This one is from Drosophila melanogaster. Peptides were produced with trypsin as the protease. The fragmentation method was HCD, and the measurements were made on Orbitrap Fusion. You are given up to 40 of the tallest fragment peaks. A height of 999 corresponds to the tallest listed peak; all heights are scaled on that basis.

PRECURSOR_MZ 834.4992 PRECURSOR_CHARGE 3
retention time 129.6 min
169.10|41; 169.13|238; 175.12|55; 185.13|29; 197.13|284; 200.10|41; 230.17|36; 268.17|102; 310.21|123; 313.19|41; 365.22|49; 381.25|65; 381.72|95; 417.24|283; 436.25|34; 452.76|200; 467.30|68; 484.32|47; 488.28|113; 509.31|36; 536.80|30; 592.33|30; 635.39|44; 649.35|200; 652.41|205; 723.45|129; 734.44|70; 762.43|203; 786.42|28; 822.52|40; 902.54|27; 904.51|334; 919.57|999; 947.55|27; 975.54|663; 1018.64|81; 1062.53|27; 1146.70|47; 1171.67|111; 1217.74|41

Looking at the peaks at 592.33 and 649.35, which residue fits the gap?
The peaks are 57.02 apart, matching glycine (G) with residue mass 57.02.

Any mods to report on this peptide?
Yes, namely a TMT 6/10/11-plex tag on the N-terminus.

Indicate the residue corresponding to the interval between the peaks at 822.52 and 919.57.
A gap of 97.05 fits proline (P), residue mass 97.05.

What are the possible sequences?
{"[+229.1629]-TFNGIAAAPVIAQVPVAPAPVLR": "very strong, 99%"}

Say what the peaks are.
169.10 is internal-AP, 169.13 is internal-PV-CO, 175.12 is y1, 185.13 is internal-IA, 197.13 is internal-PV, 200.10 is internal-AQ, 230.17 is cleaved tag, 268.17 is internal-APV, 310.21 is internal-PVI, 313.19 is internal-IAQ, 365.22 is internal-PVAP, 381.25 is internal-APVI, 436.25 is internal-PVAPA, 467.30 is y4-NH3, 484.32 is y4, 509.31 is internal-PVIAQ, 592.33 is b3, 635.39 is y6-NH3, 649.35 is b4, 652.41 is y6, 723.45 is y7, 734.44 is a5, 762.43 is b5, 822.52 is y8, 902.54 is y9-NH3, 904.51 is b7, 919.57 is y9, 947.55 is a8, 975.54 is b8, 1018.64 is y10, 1146.70 is y11, 1171.67 is b10, 1217.74 is y12

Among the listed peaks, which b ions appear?
b3, b4, b5, b7, b8 and b10.

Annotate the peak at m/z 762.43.
Assignment for m/z 762.43: b5, i.e. the first 5 residues (TFNGI), charge 1+.